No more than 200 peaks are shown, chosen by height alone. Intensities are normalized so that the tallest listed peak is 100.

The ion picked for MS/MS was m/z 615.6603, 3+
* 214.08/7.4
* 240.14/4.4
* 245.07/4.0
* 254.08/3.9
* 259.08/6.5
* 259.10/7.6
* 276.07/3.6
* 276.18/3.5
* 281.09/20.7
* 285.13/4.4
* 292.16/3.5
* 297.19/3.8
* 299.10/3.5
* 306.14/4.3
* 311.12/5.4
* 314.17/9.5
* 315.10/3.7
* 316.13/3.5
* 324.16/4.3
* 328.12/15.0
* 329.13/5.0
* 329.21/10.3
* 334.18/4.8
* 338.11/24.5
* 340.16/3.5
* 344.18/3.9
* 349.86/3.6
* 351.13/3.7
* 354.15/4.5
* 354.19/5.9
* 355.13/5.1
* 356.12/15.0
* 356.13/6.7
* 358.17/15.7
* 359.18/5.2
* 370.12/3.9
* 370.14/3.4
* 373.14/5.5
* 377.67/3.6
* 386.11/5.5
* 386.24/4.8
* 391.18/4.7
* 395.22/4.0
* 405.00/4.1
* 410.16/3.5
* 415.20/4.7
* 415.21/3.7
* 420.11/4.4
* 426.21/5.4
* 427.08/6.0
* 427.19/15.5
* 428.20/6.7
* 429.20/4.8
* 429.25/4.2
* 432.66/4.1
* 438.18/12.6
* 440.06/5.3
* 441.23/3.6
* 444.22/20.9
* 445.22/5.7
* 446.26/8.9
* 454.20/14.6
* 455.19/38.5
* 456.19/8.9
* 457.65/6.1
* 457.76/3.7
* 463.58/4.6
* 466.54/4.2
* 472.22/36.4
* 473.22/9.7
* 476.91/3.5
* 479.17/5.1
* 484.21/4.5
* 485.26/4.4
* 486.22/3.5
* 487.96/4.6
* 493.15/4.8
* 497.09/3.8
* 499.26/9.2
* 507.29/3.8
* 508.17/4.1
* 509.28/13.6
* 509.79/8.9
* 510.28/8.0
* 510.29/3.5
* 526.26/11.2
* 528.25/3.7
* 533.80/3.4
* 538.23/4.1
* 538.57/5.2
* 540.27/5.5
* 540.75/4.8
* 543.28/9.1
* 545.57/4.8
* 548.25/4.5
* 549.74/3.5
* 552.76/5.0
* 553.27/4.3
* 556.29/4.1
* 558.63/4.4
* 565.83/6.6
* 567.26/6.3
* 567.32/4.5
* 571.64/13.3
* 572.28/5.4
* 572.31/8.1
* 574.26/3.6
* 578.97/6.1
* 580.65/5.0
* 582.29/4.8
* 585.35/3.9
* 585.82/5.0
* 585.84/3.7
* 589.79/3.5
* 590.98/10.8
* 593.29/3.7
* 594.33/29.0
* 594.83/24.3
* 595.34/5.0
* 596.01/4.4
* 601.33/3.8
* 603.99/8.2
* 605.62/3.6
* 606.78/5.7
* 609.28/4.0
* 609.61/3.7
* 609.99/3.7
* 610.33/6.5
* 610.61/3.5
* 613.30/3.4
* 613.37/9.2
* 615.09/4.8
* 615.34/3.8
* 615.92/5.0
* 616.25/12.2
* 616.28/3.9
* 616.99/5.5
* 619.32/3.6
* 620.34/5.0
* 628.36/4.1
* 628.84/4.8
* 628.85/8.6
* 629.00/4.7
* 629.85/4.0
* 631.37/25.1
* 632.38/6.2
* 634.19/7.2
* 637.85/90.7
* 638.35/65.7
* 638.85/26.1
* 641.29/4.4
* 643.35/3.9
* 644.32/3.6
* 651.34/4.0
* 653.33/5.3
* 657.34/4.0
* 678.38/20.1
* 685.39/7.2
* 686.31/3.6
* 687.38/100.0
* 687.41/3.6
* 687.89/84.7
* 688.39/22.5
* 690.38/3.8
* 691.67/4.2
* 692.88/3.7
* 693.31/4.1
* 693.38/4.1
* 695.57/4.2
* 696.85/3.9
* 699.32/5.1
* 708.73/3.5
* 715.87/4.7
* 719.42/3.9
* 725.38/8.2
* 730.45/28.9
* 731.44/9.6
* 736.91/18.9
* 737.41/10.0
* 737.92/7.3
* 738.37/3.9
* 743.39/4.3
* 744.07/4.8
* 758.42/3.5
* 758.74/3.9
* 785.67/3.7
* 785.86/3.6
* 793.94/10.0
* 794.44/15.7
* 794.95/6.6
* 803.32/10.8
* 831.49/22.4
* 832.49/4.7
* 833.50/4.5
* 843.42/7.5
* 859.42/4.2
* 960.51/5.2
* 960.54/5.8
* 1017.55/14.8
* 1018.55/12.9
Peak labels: y4+ at 446.26, y6+ at 631.37, y7+ at 730.45, y8+ at 831.49, y9+ at 960.54, y10+ at 1017.55, y10++ at 509.28, y11++ at 565.83, y12++ at 594.33, y13++ at 637.85, y14++ at 687.38, y15++ at 736.91, y16++ at 793.94, b4+ at 259.10, b5+ at 373.14, b6+ at 472.22, y6-H2O+ at 613.37, y12-NH3++ at 585.82, y13-H2O++ at 628.84, y14-H2O++ at 678.38, b5-H2O+ at 355.13, b5-NH3+ at 356.12, b6-H2O+ at 454.20, b6-NH3+ at 455.19, b8-NH3+ at 641.29, a6+ at 444.22, prec-NH3+++ at 609.99, int GSNV at 358.17, int TVGK at 386.24, a6+ 13C at 445.22, b6-NH3+ 13C at 456.19, b6+ 13C at 473.22, y12++ 13C at 594.83, y12++ 13C2 at 595.34, prec-NH3+++ 13C at 610.33, y6+ 13C at 632.38, y13++ 13C at 638.35, y13++ 13C2 at 638.85, y14++ 13C at 687.89, y14++ 13C2 at 688.39, y15++ 13C at 737.41, y15++ 13C2 at 737.92, y16++ 13C at 794.44, y16++ 13C2 at 794.95, y8+ 13C at 832.49, y8+ 13C2 at 833.50, y10+ 13C at 1018.55
Likeliest peptide: GGGSNVVSGIGETVGKLGEK
Confidence in the match: 0.99
Mods: none
Chemical formula: C77H133N23O29
Bonds covered: 12 of 19
Source protein: Seed biotin-containing protein SBP65 (LOC101504303, A0A1S2XET4)
Residues: 524-543
Measured neutral mass: 1843.959 Da

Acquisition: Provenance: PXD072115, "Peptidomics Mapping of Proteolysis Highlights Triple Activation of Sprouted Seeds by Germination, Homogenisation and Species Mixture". The study examines how germination, homogenisation of sprouts and co-incubation of homogenates from different species enhance proteolysis of seed proteins. Peptides released from chickpea, lentil, mung bean and broccoli were profiled in soaked seeds, sprouted seeds, and homogenised sprouts incubated alone or mixed with other species. Instrument for these spectra: timsTOF Pro.